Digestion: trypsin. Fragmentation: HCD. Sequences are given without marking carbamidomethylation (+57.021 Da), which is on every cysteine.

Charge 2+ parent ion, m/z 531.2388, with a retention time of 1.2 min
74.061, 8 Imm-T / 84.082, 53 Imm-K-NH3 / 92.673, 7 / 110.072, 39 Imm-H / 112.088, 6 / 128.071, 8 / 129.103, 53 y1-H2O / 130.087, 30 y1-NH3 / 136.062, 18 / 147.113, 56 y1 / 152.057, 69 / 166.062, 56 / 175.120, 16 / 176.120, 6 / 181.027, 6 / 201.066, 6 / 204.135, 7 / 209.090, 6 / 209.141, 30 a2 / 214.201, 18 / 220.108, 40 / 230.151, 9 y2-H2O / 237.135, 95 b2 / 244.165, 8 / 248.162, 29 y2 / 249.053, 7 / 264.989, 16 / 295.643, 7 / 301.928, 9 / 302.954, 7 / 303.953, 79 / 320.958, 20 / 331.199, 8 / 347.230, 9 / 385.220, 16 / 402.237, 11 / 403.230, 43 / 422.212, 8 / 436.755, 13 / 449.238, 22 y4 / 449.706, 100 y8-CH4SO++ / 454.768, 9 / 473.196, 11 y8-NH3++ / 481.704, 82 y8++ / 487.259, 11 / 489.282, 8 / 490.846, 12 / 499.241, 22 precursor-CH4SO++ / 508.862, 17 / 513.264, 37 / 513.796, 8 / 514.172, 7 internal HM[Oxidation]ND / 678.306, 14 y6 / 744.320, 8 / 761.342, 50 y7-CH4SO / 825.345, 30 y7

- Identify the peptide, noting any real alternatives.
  {"VHM[Oxidation]NDNSTK": 0.99}

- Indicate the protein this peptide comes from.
  Amyloid beta A4 precursor protein-binding family B member 1-interacting protein (APBB1IP, Q7Z5R6), residues 182 to 190.

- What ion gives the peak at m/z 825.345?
  At m/z 825.345: y7, corresponding to the last 7 residues (MNDNSTK), charge 1+.

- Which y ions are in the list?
  y1, y2, y4, y6, y7 and y8.

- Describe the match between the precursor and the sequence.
  Error +2.2 ppm vs. calculated m/z 531.2377.